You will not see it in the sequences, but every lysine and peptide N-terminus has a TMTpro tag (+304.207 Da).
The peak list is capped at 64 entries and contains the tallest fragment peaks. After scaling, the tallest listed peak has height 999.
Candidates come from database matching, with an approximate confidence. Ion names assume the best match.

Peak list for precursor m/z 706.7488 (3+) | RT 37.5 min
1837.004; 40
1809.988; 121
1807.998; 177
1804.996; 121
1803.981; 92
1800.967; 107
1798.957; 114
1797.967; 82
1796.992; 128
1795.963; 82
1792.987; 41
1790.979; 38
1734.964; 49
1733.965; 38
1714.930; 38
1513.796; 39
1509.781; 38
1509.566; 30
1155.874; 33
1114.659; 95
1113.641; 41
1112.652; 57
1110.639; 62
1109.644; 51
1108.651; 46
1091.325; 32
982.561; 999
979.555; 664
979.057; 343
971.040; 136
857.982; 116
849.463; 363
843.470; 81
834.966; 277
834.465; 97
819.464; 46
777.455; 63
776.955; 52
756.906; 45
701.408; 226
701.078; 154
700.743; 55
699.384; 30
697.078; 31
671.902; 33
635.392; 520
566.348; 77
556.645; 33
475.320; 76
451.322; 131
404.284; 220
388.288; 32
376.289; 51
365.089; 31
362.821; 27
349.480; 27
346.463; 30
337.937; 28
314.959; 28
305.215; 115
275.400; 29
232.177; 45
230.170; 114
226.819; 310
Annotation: 305.215 [whole tag]; 376.289 [a1]; 404.284 [b1]; 451.322 [y1]; 475.320 [b2]; 566.348 [y2]; 635.392 [y5++]; 700.743 [parent-H2O+++]; 701.078 [parent-NH3+++]; 701.408 [parent-NH3+++ iso1]; 776.955 [b9++]; 777.455 [b9++ iso1]; 819.464 [y4-H2O]; 834.465 [b10++]; 849.463 [b6]; 857.982 [y10++]
Possible peptides:
- VAGTTDKRDDK 0.99
Modifications: only the fixed ones; Formula: C72[13C]21H159N19[15N]6O29; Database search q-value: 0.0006; Measured neutral mass: 2117.225 Da

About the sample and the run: The digest was prepared with trypsin. The mass spectrometer was Orbitrap Fusion Lumos.